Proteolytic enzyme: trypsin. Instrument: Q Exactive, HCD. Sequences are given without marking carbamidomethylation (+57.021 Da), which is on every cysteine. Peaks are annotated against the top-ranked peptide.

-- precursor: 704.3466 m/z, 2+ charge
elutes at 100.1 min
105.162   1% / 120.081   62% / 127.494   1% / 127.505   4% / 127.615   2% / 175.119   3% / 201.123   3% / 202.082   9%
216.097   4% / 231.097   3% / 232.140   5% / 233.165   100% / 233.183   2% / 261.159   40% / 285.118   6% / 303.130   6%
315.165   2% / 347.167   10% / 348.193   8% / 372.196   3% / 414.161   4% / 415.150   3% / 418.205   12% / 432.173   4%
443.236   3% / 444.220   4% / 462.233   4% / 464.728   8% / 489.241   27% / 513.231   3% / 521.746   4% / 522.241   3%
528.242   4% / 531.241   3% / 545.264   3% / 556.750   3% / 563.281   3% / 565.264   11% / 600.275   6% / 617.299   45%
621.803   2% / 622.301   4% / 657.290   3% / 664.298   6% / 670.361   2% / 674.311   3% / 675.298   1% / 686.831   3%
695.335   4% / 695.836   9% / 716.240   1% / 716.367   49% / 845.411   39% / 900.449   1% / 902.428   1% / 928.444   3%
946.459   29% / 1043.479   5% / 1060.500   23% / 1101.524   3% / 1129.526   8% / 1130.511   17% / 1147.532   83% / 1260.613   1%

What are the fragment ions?
y1 +R (175.119), y2 +G (232.140), y3 +S[+27.9949] (347.167), y4 +A (418.205), y5 +A (489.241), y6 +Q (617.299), y7 +V (716.367), y8 +E (845.411), y9 +T (946.459), y10 +N (1060.500), y11 +S (1147.532), y12 +L (1260.613), b2 +FL (261.159), b3 +S (348.193), b4 +N (462.233), b5 +T (563.281), y6-NH3 (600.275), y9-H2O (928.444), y9-H2O++ (464.728), y10-NH3 (1043.479), y10-H2O++ (521.746), y10-NH3++ (522.241), y11-H2O (1129.526), y11-NH3 (1130.511), y11-H2O++ (565.264), y12-H2O++ (621.803), y12-NH3++ (622.301), b4-H2O (444.220), b6-H2O (674.311), b6-NH3 (675.298), b8-NH3 (902.428), a2 (233.165), precursor-H2O++ (695.335), precursor-NH3++ (695.836), LS internal (201.123), SN internal (202.082), NT internal (216.097), TE internal (231.097), SNT-H2O internal (285.118), SNT internal (303.130), LSN internal (315.165), SNTE internal (432.173), immonium F (120.081)

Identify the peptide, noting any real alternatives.
FLSNTEVQAAS[+27.9949]GR
Probability correct: 90%